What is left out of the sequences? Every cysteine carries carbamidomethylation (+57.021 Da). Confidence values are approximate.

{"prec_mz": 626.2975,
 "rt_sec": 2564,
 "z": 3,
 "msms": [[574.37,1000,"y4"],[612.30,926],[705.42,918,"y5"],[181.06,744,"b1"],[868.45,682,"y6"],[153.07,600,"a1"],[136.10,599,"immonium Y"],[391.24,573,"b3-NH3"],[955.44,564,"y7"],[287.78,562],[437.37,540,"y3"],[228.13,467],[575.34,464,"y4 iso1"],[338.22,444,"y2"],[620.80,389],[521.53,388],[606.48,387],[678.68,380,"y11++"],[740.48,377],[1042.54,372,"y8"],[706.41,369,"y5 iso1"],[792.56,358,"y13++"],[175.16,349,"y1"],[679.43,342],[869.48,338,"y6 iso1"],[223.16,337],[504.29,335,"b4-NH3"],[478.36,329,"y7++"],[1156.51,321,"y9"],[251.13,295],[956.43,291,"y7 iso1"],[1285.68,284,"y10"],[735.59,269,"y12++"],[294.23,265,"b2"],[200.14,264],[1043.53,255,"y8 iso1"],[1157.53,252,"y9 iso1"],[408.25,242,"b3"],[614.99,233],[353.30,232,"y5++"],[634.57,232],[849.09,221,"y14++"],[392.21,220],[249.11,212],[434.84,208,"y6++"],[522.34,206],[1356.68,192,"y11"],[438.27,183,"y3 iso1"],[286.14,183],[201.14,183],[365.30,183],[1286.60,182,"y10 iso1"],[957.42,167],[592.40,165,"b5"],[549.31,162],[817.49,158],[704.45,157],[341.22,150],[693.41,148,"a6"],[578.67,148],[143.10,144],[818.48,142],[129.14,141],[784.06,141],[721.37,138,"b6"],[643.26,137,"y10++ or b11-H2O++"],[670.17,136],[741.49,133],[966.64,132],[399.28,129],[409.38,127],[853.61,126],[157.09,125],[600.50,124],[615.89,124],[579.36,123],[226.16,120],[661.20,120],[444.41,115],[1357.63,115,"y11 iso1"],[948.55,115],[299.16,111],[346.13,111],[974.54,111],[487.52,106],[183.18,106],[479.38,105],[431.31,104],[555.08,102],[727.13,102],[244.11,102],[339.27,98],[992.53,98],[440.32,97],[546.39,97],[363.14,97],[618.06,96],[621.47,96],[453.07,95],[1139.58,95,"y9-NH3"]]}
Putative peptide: [Carbamyl]-HLNLAENSSYMHVYR
Reliability: fairly high
Modifications: carbamylation on the N-terminus
Theoretical neutral mass: 1875.8686 Da
Mass error: +1.1 ppm
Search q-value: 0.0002
Order taken from the database: none

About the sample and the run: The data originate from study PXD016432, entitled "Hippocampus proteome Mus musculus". The sample was sourced from Mus musculus. enzyme=trypsin. MS/MS on Orbitrap Fusion ETD, fragmentation by HCD. Expect fragment mass errors of up to 0.5 m/z.